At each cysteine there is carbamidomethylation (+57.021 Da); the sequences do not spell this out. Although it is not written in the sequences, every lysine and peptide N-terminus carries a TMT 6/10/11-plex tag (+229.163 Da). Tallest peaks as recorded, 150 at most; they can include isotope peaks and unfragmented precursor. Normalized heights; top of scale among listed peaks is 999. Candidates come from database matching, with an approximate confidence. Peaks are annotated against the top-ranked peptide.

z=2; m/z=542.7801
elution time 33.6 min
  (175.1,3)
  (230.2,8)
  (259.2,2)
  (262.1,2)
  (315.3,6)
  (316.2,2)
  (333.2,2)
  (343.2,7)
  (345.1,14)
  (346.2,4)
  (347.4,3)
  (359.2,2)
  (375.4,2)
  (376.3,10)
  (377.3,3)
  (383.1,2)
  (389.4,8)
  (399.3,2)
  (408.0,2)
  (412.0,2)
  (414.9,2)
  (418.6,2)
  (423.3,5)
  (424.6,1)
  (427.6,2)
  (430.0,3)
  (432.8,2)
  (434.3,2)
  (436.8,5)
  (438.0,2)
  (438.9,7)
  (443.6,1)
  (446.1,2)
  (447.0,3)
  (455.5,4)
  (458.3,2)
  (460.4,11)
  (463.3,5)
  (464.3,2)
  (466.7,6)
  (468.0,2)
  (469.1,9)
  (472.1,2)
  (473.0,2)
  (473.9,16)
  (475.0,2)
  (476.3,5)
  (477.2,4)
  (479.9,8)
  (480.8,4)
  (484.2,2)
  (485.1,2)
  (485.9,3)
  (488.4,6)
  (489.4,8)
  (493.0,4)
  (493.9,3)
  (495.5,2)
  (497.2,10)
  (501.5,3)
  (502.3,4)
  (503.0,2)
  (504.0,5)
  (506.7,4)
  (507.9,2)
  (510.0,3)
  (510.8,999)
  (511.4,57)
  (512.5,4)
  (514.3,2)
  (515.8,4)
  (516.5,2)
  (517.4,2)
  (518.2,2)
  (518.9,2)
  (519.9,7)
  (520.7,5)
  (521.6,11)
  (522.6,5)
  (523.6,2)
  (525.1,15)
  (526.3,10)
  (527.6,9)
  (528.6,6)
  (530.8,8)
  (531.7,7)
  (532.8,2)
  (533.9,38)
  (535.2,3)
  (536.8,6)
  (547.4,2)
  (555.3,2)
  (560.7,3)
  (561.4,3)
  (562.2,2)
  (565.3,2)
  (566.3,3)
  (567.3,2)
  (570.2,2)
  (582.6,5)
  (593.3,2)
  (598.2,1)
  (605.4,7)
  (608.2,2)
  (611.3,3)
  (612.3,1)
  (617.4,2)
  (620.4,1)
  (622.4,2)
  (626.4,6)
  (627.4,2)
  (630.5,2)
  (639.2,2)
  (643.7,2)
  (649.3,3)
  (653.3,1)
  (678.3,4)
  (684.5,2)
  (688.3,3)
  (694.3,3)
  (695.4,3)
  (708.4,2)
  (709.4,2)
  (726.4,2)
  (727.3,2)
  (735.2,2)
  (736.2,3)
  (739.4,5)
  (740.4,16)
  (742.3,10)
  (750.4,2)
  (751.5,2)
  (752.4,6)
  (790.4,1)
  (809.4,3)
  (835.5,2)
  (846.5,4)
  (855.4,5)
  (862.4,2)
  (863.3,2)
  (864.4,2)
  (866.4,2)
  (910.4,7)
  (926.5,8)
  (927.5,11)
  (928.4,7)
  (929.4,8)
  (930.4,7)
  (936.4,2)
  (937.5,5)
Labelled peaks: 533.9 prec-H2O++
ID: IMMM[+15.9949]GTR [45%]; IMM[+15.9949]MGTR [40%]; IM[+15.9949]MMGTR [5%]
Too few site-determining ions to place the modification firmly.
Measured neutral mass: 1083.546 Da

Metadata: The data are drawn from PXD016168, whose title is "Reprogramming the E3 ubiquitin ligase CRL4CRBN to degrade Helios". organism=Homo sapiens. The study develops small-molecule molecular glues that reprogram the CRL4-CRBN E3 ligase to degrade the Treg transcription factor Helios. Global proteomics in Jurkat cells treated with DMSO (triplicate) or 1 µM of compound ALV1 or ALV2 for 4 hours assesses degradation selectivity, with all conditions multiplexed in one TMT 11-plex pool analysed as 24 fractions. Sample conditions: run type: fraction series; strain: Jurkat; material: cells; health: T-cell acute lymphoblastic leukemia cell line; time: 4 hours; tmt channels: vehicle (DMSO) x3, ALV1 1 µM, ALV2 1 µM; fraction: 4. Proteins were subjected to digestion with trypsin. MS2 spectra: CID, acquired on Orbitrap Fusion Lumos. Fragment tolerance: 0.5 m/z.